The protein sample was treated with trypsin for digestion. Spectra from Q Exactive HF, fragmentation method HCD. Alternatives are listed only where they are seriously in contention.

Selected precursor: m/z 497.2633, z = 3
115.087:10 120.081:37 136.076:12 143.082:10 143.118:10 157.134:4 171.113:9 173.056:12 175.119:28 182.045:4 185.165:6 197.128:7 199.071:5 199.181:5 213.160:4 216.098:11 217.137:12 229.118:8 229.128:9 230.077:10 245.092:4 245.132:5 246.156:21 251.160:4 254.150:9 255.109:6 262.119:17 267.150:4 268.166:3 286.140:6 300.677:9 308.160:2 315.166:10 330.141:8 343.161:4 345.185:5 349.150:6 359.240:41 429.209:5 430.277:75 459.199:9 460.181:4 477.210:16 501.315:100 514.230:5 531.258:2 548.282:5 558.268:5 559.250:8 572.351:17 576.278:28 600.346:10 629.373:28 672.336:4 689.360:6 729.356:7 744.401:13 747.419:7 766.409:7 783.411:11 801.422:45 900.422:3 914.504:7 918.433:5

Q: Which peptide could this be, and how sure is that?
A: FNSQVLGDGAAAIAR [very strong]

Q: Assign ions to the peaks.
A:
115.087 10 AA-28 internal
120.081 37 immonium F
136.076 12 ?
143.082 10 AA internal
143.118 10 LG-28 internal
157.134 4 ?
171.113 9 LG internal
173.056 12 GD internal
175.119 28 y1
182.045 4 ?
185.165 6 VL-28 internal
197.128 7 ?
199.071 5 ?
199.181 5 ?
213.160 4 VL internal
216.098 11 SQ internal
217.137 12 ?
229.118 8 ?
229.128 9 y2-17
230.077 10 GDG internal
245.092 4 b2-17
245.132 5 ?
246.156 21 y2
251.160 4 y5(2+)
254.150 9 ?
255.109 6 ?
262.119 17 b2
267.150 4 ?
268.166 3 ?
286.140 6 LGD internal
300.677 9 ?
308.160 2 ?
315.166 10 SQV internal
330.141 8 NSQ internal
343.161 4 LGDG internal
345.185 5 ?
349.150 6 b3
359.240 41 y3
429.209 5 NSQV internal
430.277 75 y4
459.199 9 b4-18
460.181 4 b4-17
477.210 16 b4
501.315 100 y5
514.230 5 ?
531.258 2 ?
548.282 5 a5
558.268 5 b5-18
559.250 8 b5-17
572.351 17 y6
576.278 28 b5
600.346 10 ?
629.373 28 y7
672.336 4 b6-17
689.360 6 b6
729.356 7 b7-17
744.401 13 y8
747.419 7 ?
766.409 7 ?
783.411 11 y9-18
801.422 45 y9
900.422 3 b9-18
914.504 7 y10
918.433 5 b9

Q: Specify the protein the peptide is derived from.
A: Probable cytosol aminopeptidase (pepA, P73971), residues 85 to 99.